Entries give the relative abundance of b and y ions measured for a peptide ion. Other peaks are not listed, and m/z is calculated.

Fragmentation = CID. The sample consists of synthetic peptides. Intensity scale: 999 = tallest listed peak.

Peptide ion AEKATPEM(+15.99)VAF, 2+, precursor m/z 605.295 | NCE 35
201.087 : 10 b2
237.123 : 80 y2
329.182 : 30 b3
336.192 : 30 y3
400.219 : 70 b4
437.702 : 20 b8 2+
483.227 : 130 y4
487.237 : 220 b9 2+
501.267 : 869 b5
505.255 : 20 y9 2+
522.755 : 669 b10 2+
569.776 : 20 y10 2+
598.320 : 10 b6
709.323 : 999 y6
727.362 : 40 b7
810.370 : 80 y7
874.398 : 100 b8
881.407 : 70 y8
973.466 : 210 b9
1009.502 : 50 y9
1044.503 : 160 b10

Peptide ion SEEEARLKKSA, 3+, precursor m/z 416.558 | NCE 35
217.082 : 150 b2
305.182 : 10 y3
346.124 : 20 b3
351.735 : 10 y6 2+
387.253 : 150 y7 2+
451.775 : 100 y8 2+
472.246 : 20 b8 2+
475.167 : 10 b4
516.296 : 999 y9 2+
536.293 : 30 b9 2+
579.809 : 30 b10 2+
580.817 : 130 y10 2+

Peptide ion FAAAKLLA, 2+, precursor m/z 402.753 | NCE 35
203.139 : 10 y2
219.113 : 490 b2
245.145 : 10 b5 2+
290.150 : 90 b3
293.700 : 10 y6 2+
358.229 : 130 b7 2+
361.187 : 30 b4
444.318 : 50 y4
515.355 : 150 y5
586.392 : 999 y6
602.366 : 30 b6
657.429 : 80 y7
715.450 : 110 b7

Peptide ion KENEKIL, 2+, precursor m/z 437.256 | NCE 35
132.102 : 61 y1
245.186 : 200 y2
258.145 : 31 b2
315.166 : 31 b5 2+
372.188 : 999 b3
373.281 : 92 y3
501.230 : 92 b4
502.324 : 46 y4
616.366 : 108 y5
629.325 : 615 b5
742.409 : 200 b6
745.409 : 200 y6

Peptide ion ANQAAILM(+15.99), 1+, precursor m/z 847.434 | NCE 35
279.137 : 62 y2
314.146 : 37 b3
385.183 : 37 b4
392.221 : 123 y3
456.220 : 222 b5
463.258 : 136 y4
534.296 : 136 y5
569.304 : 900 b6
662.354 : 111 y6
682.388 : 999 b7

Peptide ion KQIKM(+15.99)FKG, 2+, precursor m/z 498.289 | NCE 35
204.134 : 50 y2
249.674 : 10 b4 2+
257.161 : 60 b2
351.203 : 40 y3
370.245 : 100 b3
396.725 : 30 b6 2+
434.241 : 330 y7 2+
460.773 : 999 b7 2+
626.333 : 120 y5
645.375 : 40 b5
739.417 : 220 y6
792.444 : 130 b6
867.476 : 220 y7

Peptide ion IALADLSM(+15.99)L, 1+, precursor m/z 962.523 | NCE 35
366.169 : 40 y3
369.250 : 20 b4
479.253 : 50 y4
484.277 : 120 b5
594.280 : 110 y5
597.361 : 270 b6
665.317 : 110 y6
684.393 : 110 b7
778.401 : 250 y7
831.428 : 999 b8
849.439 : 100 y8

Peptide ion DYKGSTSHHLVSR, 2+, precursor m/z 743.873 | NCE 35
262.151 : 30 y2
361.219 : 60 y3
464.214 : 30 b4
474.303 : 70 y4
540.781 : 130 y10 2+
551.246 : 20 b5
604.828 : 380 y11 2+
611.362 : 170 y5
652.294 : 20 b6
656.818 : 10 b12 2+
686.360 : 999 y12 2+
748.421 : 20 y6
835.453 : 110 y7
876.385 : 50 b8
936.501 : 120 y8
1013.444 : 40 b9
1023.533 : 90 y9
1080.554 : 390 y10
1126.528 : 60 b10
1208.649 : 20 y11
1225.596 : 60 b11
1312.628 : 20 b12

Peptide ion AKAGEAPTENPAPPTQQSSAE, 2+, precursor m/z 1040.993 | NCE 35
528.278 : 30 b6
726.378 : 20 b8
844.916 : 60 b17 2+
847.379 : 40 y8
855.421 : 100 b9
888.432 : 30 b18 2+
931.948 : 40 b19 2+
944.432 : 999 y9
967.466 : 150 b20 2+
969.464 : 130 b10
1005.474 : 30 y20 2+
1066.516 : 20 b11
1112.522 : 130 y11
1137.553 : 899 b12
1226.565 : 130 y12
1234.606 : 20 b13
1553.708 : 60 y15
1560.765 : 40 b16
1624.745 : 30 y16

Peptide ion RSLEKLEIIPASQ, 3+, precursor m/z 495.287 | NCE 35
147.076 : 60 y1
234.108 : 70 y2
305.146 : 10 y3
364.227 : 10 b6 2+
402.198 : 170 y4
428.748 : 30 b7 2+
485.290 : 90 b8 2+
486.267 : 110 b4
515.282 : 10 y5
541.832 : 639 b9 2+
564.319 : 10 y10 2+
590.358 : 40 b10 2+
614.362 : 40 b5
620.861 : 40 y11 2+
625.877 : 619 b11 2+
628.366 : 50 y6
669.393 : 999 b12 2+

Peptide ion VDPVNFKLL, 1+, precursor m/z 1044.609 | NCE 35
373.281 : 30 y3
520.349 : 30 y4
525.267 : 20 b5
634.392 : 50 y5
672.335 : 190 b6
733.461 : 10 y6
800.430 : 60 b7
830.513 : 999 y7
913.514 : 480 b8